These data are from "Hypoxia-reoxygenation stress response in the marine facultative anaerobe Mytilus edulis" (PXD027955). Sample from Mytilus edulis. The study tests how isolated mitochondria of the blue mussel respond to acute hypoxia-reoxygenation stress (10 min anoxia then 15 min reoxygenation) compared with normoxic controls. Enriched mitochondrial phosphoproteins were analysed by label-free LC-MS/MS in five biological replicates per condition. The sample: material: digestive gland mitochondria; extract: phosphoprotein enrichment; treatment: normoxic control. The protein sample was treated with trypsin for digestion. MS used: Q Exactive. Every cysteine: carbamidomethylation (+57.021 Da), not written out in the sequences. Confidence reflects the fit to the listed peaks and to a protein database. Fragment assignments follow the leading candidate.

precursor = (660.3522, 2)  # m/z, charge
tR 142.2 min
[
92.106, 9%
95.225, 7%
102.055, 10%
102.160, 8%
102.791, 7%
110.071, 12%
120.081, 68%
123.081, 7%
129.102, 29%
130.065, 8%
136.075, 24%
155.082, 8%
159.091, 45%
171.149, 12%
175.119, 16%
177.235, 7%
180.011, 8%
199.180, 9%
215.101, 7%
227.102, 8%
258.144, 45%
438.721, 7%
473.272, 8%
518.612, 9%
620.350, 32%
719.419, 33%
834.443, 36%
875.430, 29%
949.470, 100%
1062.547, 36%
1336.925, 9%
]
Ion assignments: 120.081 -> imm F, 175.119 -> y1, 215.101 -> internal DV, 258.144 -> b3, 620.350 -> y5, 719.419 -> y6, 834.443 -> y7, 949.470 -> y8, 1062.547 -> y9
Possible identities:
1. SGLIDDVFNLAR (0.99)
PTMs: none; Precursor error: +1.3 ppm; Share of listed intensity explained: 57%; Measured neutral mass: 1318.690 Da